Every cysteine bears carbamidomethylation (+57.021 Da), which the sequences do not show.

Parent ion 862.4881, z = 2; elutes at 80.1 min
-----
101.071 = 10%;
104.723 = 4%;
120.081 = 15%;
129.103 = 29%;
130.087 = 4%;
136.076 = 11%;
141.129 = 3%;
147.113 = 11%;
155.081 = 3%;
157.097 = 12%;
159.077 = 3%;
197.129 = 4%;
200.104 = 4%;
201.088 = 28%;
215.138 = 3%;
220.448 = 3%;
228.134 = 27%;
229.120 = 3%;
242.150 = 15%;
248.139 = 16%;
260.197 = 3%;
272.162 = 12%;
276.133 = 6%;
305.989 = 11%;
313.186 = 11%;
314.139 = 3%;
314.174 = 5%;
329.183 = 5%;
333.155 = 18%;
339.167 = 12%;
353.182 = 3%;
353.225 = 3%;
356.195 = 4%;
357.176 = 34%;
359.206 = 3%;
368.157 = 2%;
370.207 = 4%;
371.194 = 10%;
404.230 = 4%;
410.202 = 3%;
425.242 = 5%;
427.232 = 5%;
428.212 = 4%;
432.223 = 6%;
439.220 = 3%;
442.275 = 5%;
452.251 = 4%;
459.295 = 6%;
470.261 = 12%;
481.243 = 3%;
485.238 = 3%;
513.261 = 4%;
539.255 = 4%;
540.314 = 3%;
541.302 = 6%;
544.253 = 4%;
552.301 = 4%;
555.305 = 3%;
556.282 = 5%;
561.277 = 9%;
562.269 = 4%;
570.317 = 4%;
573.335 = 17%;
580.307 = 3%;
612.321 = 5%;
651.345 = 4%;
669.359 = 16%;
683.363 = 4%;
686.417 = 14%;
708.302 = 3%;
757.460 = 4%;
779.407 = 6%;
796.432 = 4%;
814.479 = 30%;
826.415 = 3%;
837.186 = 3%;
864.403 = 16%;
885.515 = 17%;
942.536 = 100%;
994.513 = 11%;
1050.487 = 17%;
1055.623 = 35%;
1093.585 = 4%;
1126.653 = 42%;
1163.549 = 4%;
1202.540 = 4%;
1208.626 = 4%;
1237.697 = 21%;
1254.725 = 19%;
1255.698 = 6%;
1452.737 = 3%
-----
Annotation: 101.071 imm Q; 129.103 a2; 130.087 y1-NH3; 147.113 y1; 157.097 b2; 200.104 int QA; 201.088 int AE; 228.134 b3; 242.150 int IQ; 260.197 y2; 313.186 int IQA; 314.174 int AEI; 329.183 a4; 339.167 b4-H2O; 353.182 int EIQ-H2O; 356.195 int LNQ; 357.176 b4; 370.207 int QAIG; 371.194 int EIQ; 427.232 int ALNQ; 452.251 b5-H2O; 459.295 y4; 470.261 b5; 573.335 y5; 580.307 b6-H2O; 651.345 b7-H2O; 669.359 b7; 686.417 y6; 757.460 y7; 814.479 y8; 885.515 y9; 942.536 y10; 1055.623 y11; 1126.653 y12; 1237.697 y13-NH3; 1254.725 y13
Peptide matches:
- GVAEIQAIGAGALNQAIK 99%
Mass error: -0.7 ppm; Residues whose order the peaks leave open: G1-V2, Q15-A16
Probable second peptide in the scan: SAILMDVGSGQILYEK (2+), giving 159.077 b2; 272.162 b3; 439.220 y3; 552.301 y4; 1093.585 y10; 1452.737 y13

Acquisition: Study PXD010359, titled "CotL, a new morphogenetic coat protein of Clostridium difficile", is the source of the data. Source species: Clostridioides difficile 630. Recorded for this sample: strain: 630; material: spores; extract: total spore proteins, urea 8 M. Proteolysis: trypsin. Tandem mass spectra were obtained on Q Exactive HF by means of HCD fragmentation.